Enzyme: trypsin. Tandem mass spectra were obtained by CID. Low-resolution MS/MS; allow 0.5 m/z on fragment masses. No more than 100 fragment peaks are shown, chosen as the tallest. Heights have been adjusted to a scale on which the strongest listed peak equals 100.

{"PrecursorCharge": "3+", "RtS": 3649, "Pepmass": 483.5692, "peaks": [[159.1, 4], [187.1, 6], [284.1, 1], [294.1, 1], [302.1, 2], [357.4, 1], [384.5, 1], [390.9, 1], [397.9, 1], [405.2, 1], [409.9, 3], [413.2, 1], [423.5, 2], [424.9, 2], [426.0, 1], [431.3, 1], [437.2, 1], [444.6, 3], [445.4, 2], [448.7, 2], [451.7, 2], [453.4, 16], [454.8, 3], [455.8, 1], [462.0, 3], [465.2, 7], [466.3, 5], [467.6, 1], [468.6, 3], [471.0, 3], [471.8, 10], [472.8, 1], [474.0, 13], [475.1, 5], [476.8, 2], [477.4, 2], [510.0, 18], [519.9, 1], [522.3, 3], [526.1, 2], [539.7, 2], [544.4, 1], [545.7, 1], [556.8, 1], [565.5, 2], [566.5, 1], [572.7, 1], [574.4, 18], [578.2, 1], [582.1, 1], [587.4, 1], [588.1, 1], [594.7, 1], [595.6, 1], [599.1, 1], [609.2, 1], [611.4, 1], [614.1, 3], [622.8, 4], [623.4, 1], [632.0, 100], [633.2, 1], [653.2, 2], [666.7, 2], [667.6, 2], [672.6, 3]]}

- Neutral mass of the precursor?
  1447.686 Da, obtained as 3 × (m/z − 1.00728).

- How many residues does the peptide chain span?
  It contains 12 residues.

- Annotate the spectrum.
  y6++ at 409.9; y7++ +S at 453.4; y8++ +L at 510.0; y9++ +E at 574.4; y10++ +D at 632.0; b2 +DA at 187.1; y10-H2O++ at 622.8

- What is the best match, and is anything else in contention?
  1. DADELSDWIKEK: 0.99

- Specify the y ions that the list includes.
  y6, y7, y8, y9 and y10.